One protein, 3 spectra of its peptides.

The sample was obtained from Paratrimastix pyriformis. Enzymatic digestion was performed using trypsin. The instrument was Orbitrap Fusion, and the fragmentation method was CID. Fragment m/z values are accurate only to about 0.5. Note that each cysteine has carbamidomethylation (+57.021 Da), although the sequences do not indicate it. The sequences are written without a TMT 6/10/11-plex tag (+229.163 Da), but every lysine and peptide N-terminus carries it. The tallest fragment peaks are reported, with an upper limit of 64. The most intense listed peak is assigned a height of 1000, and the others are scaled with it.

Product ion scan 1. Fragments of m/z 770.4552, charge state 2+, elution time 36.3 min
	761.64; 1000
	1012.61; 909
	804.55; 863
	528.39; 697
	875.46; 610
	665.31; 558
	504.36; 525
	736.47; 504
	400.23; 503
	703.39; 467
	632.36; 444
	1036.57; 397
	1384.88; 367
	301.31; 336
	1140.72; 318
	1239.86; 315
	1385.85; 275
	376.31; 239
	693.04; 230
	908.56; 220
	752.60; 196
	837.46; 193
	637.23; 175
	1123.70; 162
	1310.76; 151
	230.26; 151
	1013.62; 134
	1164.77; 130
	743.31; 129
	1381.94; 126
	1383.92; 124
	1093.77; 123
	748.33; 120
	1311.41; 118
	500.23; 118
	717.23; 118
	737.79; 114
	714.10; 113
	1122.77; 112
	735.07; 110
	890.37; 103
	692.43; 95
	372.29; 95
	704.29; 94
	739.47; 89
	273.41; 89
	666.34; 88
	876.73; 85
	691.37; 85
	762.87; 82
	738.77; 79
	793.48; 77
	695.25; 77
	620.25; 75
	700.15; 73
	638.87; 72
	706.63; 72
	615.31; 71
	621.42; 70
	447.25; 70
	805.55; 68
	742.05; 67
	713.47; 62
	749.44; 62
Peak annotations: 376.31 is y(1); 447.25 is y(2); 504.36 is y(3); 632.36 is y(4); 703.39 is y(5); 804.55 is y(6); 875.46 is y(7); 1012.61 is y(8); 1140.72 is y(9); 1239.86 is y(10); 620.25 is y(10)++; 301.31 is b(1); 400.23 is b(2); 528.39 is b(3); 665.31 is b(4); 736.47 is b(5); 837.46 is b(6); 908.56 is b(7); 1036.57 is b(8); 1093.77 is b(9); 1164.77 is b(10); 615.31 is y(4)-NH3; 1123.70 is y(9)-NH3; 372.29 is a(2); 500.23 is a(3); 761.64 is precursor-H2O++; 666.34 is b(4) iso1; 704.29 is y(5) iso1; 805.55 is y(6) iso1; 1013.62 is y(8) iso1
Match: AVQHATAQGAK
Match confidence: confident
Lower-ranked matches: none in contention

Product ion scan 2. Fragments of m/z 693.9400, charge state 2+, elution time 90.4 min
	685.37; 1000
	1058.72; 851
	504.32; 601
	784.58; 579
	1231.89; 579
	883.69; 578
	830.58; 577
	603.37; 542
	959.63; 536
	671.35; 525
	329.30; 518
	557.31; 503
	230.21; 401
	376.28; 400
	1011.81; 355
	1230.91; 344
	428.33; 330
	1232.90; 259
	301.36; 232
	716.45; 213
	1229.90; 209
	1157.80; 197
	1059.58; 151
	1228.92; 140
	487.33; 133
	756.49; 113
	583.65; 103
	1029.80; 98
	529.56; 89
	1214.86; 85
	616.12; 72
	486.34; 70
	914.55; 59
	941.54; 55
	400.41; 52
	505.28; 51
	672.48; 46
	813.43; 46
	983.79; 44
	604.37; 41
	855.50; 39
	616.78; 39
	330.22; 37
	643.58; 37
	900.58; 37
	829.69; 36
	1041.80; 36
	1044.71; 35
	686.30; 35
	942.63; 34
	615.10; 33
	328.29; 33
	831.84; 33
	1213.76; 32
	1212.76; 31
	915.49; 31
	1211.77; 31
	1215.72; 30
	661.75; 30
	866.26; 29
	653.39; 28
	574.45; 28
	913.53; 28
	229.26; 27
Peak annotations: 376.28 is y(1); 504.32 is y(2); 603.37 is y(3); 716.45 is y(4); 830.58 is y(5); 959.63 is y(6); 1058.72 is y(7); 329.30 is b(1); 428.33 is b(2); 557.31 is b(3); 671.35 is b(4); 784.58 is b(5); 883.69 is b(6); 1011.81 is b(7); 486.34 is y(2)-H2O; 487.33 is y(2)-NH3; 941.54 is y(6)-H2O; 653.39 is b(4)-H2O; 301.36 is a(1); 400.41 is a(2); 529.56 is a(3); 756.49 is a(5); 855.50 is a(6); 685.37 is precursor-H2O++; 505.28 is y(2) iso1; 604.37 is y(3) iso1; 672.48 is b(4) iso1; 1059.58 is y(7) iso1
Match: VVENLVQK
Match confidence: confident
Lower-ranked matches: none in contention

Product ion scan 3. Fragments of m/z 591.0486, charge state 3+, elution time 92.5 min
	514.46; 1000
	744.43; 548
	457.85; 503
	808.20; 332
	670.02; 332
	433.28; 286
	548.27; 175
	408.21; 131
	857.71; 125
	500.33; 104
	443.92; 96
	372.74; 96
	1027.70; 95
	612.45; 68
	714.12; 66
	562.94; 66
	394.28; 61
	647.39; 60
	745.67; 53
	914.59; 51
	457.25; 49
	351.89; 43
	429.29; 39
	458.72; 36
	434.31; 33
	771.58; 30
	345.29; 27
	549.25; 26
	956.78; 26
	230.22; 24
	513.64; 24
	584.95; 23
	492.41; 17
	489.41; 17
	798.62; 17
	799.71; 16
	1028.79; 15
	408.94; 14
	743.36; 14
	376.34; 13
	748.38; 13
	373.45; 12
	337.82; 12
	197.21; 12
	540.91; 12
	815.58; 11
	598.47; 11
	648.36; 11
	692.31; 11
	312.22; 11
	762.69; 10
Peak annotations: 433.28 is y(2); 548.27 is y(3); 647.39 is y(4); 744.43 is y(5); 372.74 is y(5)++; 857.71 is y(6); 429.29 is y(6)++; 714.12 is y(9)++; 345.29 is b(1); 351.89 is b(2)++; 815.58 is b(3); 408.21 is b(3)++; 914.59 is b(4); 457.85 is b(4)++; 1027.70 is b(5); 514.46 is b(5)++; 562.94 is b(6)++; 612.45 is b(7)++; 670.02 is b(8)++; 434.31 is y(2) iso1; 549.25 is y(3) iso1; 648.36 is y(4) iso1; 1028.79 is b(5) iso1
Match: DKIVLPVDGK
Match confidence: confident
Lower-ranked matches: none in contention

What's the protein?
Phosphoglycerate kinase (PGK, A0SNX2).

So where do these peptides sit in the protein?
VVENLVQK (206-213), DKIVLPVDGK (257-266), AVQHATAQGAK (341-351).

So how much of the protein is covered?
A total of 29 of 401 residues (7%).